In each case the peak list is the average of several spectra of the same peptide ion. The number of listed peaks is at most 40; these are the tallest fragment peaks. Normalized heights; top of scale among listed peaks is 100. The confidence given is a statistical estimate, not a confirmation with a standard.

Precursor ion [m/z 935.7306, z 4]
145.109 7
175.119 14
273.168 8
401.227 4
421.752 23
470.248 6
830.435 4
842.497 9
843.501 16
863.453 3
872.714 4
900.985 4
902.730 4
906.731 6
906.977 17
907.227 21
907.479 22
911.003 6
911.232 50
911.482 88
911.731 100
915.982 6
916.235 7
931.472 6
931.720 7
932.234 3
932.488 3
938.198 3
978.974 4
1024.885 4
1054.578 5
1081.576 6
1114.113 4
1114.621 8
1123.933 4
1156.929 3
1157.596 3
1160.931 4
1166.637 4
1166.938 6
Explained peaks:
175.119,y1 +R
842.497,y8
421.752,y8++
1054.578,y10 +PD
843.501,y14++
1114.113,y19++
938.198,y24+++
273.168,b1 +(itraq4)-Q
401.227,b2 +Q
470.248,b3-H3PO4
978.974,b17-H3PO4++
911.232,prec-H3PO4++++
931.472,prec-NH3++++
145.109,tag ion
911.482,prec-H3PO4++++ M+1
911.731,prec-H3PO4++++ M+2
931.720,prec-NH3++++ M+1
1114.621,y19++ M+1
Top candidate: (itraq4)-QQS(ph)TGSDRLSQTPESLDFLK(itraq4)VPDQGVAGVRR, tentative or (itraq4)-QQSTGSDRLSQT(ph)PESLDFLK(itraq4)VPDQGVAGVRR, doubtful or (itraq4)-QQSTGS(ph)DRLSQTPESLDFLK(itraq4)VPDQGVAGVRR, doubtful or (itraq4)-QQSTGSDRLS(ph)QTPESLDFLK(itraq4)VPDQGVAGVRR, doubtful
The peaks do not settle the modification site.
Protein match: Unconventional myosin-Ie (Myo1e, E9Q634)
Protein positions: 999-1029

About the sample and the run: Taxonomy: Mus musculus. The peptide ions were fragmented by HCD.